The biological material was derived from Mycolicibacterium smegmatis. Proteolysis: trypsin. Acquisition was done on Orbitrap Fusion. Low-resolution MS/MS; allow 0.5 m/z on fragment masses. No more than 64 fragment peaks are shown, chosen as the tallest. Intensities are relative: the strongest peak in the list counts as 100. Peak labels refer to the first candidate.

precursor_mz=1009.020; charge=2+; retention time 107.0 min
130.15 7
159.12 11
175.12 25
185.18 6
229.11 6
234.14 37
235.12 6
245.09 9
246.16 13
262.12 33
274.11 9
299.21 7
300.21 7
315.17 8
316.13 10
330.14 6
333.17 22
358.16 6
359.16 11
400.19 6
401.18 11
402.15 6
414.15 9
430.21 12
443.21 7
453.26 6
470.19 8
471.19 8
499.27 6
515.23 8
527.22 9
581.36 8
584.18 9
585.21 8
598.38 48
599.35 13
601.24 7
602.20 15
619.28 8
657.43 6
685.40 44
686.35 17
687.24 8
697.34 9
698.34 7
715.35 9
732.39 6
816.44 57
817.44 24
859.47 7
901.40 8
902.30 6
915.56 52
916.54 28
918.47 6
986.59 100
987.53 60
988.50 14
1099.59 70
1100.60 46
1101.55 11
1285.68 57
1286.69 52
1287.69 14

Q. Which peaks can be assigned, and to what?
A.
y1 +R	175.12
y2 +A	246.16
y3 +L	359.16
y4 +A	430.21
y6 +PA	598.38
y7 +S	685.40
y8 +M	816.44
y9 +V	915.56
y10 +A	986.59
y11 +L	1099.59
y12 +W	1285.68
b2 +NF	262.12
b3 +A	333.17
b7	619.28
b8 +L	732.39
b9 +W	918.47
y2-NH3	229.11
y6-NH3	581.36
b2-NH3	245.09
b3-H2O	315.17
b3-NH3	316.13
b7-H2O	601.24
b7-NH3	602.20
b8-NH3	715.35
b9-NH3	901.40
a2	234.14
imm(W)	159.12
y6 isotope	599.35
y7 isotope	686.35
y8 isotope	817.44
b9-NH3 isotope	902.30
y9 isotope	916.54
y10 isotope	987.53
y11 isotope	1100.60
y12 isotope	1286.69

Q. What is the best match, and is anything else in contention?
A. NFAGDGGLWLAVMSPAALAR - secure, 99%

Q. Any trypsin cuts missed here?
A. Count: 0.

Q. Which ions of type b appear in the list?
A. b2, b3, b7, b8 and b9.

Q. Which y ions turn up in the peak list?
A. y1, y2, y3, y4, y6, y7, y8, y9, y10, y11 and y12.

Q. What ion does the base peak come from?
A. That peak, m/z 986.59, is y10: the last 10 residues (AVMSPAALAR), charge 1+.